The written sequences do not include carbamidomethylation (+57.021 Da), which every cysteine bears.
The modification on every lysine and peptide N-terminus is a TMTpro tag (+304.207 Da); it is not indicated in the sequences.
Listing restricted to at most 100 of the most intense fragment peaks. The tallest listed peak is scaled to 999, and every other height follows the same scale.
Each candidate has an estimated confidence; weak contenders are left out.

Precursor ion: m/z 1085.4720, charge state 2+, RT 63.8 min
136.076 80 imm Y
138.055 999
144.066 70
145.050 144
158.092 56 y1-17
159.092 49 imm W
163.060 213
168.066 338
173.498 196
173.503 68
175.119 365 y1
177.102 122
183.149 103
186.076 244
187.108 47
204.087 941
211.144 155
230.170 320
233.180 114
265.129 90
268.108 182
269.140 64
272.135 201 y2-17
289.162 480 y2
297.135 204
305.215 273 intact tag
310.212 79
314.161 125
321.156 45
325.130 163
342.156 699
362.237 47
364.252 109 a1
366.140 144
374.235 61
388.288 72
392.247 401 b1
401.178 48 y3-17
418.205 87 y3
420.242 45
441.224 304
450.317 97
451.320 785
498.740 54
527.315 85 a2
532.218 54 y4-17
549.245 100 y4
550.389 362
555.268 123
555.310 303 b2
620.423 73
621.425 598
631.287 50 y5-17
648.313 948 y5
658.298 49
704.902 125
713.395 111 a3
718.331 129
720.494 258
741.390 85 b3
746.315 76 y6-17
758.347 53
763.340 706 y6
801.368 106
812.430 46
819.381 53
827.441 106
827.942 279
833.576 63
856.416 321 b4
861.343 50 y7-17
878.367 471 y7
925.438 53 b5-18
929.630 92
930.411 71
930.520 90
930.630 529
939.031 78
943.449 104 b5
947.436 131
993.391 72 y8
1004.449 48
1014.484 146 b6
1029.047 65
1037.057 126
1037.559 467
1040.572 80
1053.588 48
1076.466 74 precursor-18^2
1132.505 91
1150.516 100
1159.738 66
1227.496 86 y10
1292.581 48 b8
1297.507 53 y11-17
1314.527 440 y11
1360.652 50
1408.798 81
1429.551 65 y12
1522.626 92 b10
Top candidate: SYWDSAYDDDVMENR
Estimated confidence: confident, 99%
PTMs: only the fixed ones; Chemical formula: C87[13C]7H133N21[15N]2O34S; Mass error: +0.6 ppm; Intensity explained: 36%; Bonds covered: 14 of 14; Observed mass: 2168.929 Da; Residues whose order the peaks leave open: none

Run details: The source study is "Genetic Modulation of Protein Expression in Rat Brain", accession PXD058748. The sample analysed here came from Rattus norvegicus. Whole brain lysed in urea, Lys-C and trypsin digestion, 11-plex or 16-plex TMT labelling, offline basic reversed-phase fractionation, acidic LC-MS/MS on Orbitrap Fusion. Digestion enzyme: trypsin. Mass spectrometer: Orbitrap Fusion. Fragmentation method: HCD.